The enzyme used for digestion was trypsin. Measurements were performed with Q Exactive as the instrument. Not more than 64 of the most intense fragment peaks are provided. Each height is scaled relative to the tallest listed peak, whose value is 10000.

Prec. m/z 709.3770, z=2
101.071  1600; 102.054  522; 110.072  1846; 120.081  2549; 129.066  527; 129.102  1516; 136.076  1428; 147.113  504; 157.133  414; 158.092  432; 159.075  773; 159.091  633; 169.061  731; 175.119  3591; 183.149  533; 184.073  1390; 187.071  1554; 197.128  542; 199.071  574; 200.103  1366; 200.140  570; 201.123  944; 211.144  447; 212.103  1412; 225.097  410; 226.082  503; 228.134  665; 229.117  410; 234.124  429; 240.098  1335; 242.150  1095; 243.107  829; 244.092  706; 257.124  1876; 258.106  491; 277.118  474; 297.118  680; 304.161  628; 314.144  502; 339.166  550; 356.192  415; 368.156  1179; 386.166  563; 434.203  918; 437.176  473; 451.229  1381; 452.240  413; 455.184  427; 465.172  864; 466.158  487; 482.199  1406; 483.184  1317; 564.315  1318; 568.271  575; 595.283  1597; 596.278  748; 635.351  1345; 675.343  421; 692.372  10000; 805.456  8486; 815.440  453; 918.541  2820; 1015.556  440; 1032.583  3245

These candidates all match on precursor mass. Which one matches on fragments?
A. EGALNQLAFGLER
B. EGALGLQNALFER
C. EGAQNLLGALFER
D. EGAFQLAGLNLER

EGAQNLLGALFER, candidate C.

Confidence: 99%
Peak annotations:
- 101.071: Q immonium
- 102.054: a(1)
- 120.081: F immonium
- 129.066: int(GA)
- 158.092: y(1)-NH3
- 159.075: a(2)
- 169.061: b(2)-H2O
- 175.119: y(1)
- 187.071: b(2)
- 200.103: int(AQ)
- 200.140: int(NL-CO)
- 228.134: int(NL)
- 240.098: b(3)-H2O
- 242.150: int(LGA)
- 243.107: int(QN)
- 257.124: int(GAQ)
- 258.106: b(3)
- 277.118: int(FE)
- 304.161: y(2)
- 314.144: int(AQN)
- 356.192: int(QNL)
- 368.156: b(4)-H2O
- 386.166: b(4)
- 434.203: y(3)-NH3
- 451.229: y(3)
- 482.199: b(5)-H2O
- 483.184: b(5)-NH3
- 564.315: y(4)
- 595.283: b(6)-H2O
- 635.351: y(5)
- 675.343: y(6)-NH3
- 692.372: y(6)
- 805.456: y(7)
- 918.541: y(8)
- 1015.556: y(9)-NH3
- 1032.583: y(9)